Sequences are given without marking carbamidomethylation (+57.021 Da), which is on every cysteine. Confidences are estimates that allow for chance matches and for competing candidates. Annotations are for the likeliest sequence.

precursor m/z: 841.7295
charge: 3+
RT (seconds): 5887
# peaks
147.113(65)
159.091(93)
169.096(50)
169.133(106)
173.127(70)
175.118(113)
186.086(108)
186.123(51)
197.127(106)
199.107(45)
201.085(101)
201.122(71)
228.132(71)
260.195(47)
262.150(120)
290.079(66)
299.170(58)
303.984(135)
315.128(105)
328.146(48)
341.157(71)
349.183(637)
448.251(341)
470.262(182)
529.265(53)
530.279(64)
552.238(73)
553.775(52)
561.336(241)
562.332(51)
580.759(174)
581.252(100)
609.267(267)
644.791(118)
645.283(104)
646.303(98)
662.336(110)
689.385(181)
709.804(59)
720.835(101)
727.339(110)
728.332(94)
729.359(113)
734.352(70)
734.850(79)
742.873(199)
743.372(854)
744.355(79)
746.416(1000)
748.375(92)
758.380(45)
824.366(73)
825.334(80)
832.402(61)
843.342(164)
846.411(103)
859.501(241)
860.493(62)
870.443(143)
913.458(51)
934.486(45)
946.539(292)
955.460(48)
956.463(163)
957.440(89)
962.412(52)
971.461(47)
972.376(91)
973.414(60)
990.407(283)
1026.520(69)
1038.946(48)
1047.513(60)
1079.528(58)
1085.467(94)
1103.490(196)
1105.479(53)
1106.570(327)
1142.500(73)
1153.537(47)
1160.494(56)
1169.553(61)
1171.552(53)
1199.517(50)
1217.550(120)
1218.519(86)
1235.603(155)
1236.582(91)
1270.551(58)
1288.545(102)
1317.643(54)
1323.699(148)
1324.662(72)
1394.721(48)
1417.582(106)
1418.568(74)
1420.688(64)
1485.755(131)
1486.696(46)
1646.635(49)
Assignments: 175.118 (y1 +R), 262.150 (y2 +S), 349.183 (y3 +S), 448.251 (y4 +V), 561.336 (y5 +I), 689.385 (y6 +Q), 746.416 (y7 +G), 859.501 (y8 +L), 946.539 (y9 +S), 1106.570 (y10 +C), 553.775 (y10²⁺), 1235.603 (y11 +E), 1420.688 (y14 +GGA), 199.107 (b2 +TP), 328.146 (b3 +E), 843.342 (b8), 990.407 (b9 +F), 1103.490 (b10 +L), 1160.494 (b11 +G), 1217.550 (b12 +G), 1288.545 (b13 +A), 758.380 (y15-H2O²⁺), 832.402 (y16-NH3²⁺), 825.334 (b8-H2O), 972.376 (b9-H2O), 1085.467 (b10-H2O), 1142.500 (b11-H2O), 1199.517 (b12-H2O), 1270.551 (b13-H2O), 1646.635 (b16-H2O), 962.412 (a9), 173.127 (int. SL-CO), 186.086 (int. GQ), 201.085 (int. AE), 201.122 (int. SL), 228.132 (int. LGG), 290.079 (int. EC), 299.170 (int. LGQ), 315.128 (int. GGAE)
Peptide: TPELGDDDFLGGAECSLGQIVSSR
Confidence in the match: confident
Chemical formula: C105H167N29O41S
Monoisotopic mass: 2522.1595 Da
Source protein: Copine-1 (CPNE1, Q08DB4)
Residues: 85-108
Protein's organism: Bos taurus
Precursor neutral mass: 2522.167 Da

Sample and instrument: Organism: Bos taurus. Conditions of this sample: material: hypothalamic arcuate nucleus. enzyme=trypsin. Instrument used: Q Exactive HF. Fragmentation used: HCD.